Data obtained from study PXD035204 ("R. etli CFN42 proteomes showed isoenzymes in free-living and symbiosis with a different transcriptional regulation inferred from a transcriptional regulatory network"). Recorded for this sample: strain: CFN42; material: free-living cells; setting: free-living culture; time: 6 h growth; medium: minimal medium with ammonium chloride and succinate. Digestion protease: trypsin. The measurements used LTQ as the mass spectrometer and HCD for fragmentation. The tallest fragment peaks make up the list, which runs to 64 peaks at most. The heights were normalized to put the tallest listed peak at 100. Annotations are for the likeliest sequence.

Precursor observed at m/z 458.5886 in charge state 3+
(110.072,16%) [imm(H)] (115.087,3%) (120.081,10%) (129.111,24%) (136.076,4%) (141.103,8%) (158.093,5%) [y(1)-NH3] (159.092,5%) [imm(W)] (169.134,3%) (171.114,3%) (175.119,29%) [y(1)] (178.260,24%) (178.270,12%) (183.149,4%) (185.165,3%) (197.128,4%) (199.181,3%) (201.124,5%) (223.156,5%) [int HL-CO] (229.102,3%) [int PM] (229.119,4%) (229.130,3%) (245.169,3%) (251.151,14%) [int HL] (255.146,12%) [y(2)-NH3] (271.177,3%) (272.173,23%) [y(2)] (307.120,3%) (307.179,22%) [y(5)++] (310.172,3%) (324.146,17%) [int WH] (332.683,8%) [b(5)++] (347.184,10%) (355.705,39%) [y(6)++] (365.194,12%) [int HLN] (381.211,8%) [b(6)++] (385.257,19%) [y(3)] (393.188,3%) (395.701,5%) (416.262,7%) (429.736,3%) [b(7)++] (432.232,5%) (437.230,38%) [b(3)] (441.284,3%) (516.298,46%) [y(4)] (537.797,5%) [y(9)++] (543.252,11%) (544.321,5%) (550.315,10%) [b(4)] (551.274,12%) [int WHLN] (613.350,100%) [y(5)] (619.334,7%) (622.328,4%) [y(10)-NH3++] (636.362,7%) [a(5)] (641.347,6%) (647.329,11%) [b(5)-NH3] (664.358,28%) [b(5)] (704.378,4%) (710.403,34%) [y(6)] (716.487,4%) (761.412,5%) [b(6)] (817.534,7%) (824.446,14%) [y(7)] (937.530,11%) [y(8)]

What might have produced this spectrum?
* IWHLNPPMLPR	0.99

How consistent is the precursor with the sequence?
The expected m/z is 458.5885, making the error +0.1 ppm.

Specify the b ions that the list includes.
b3, b4, b5, b6 and b7.